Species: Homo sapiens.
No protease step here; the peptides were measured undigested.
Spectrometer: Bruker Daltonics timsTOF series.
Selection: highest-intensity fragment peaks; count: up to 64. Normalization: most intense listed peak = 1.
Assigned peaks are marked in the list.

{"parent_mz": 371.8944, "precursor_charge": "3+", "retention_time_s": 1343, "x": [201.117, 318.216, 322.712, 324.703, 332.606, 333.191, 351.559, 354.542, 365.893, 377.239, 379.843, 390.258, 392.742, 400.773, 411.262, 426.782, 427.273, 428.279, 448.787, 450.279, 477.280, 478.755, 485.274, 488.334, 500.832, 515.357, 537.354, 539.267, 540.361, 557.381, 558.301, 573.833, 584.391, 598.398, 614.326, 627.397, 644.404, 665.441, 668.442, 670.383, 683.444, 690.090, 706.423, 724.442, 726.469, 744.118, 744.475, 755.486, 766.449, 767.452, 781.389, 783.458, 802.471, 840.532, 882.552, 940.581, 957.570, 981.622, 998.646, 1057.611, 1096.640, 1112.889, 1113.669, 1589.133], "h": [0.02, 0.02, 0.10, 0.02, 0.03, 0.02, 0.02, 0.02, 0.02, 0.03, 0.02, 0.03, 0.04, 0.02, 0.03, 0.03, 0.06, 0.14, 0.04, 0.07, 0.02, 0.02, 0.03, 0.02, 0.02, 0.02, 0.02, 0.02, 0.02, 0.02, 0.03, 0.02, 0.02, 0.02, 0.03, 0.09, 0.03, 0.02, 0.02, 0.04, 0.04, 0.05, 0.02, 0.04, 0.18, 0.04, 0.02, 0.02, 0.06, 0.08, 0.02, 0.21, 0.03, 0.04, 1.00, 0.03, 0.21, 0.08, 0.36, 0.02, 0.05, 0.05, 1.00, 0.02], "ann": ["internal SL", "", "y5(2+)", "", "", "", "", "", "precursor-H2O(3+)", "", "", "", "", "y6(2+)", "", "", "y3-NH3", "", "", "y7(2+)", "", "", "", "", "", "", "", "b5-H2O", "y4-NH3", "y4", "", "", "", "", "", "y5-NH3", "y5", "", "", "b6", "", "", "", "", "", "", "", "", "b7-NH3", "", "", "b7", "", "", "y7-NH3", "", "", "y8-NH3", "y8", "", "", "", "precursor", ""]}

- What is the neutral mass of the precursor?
  1112.661 Da, the result of (m/z minus 1.00728) times 3.

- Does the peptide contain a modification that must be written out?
  No.

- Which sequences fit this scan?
  1. DVVRSLLRR, very high, 99%

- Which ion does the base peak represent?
  What appears at m/z 882.552 is y7-NH3, namely the last 7 residues (VRSLLRR), charge 1+ after loss of ammonia.

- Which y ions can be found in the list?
  y4, y5, y6, y7 and y8.

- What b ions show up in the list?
  b6 and b7.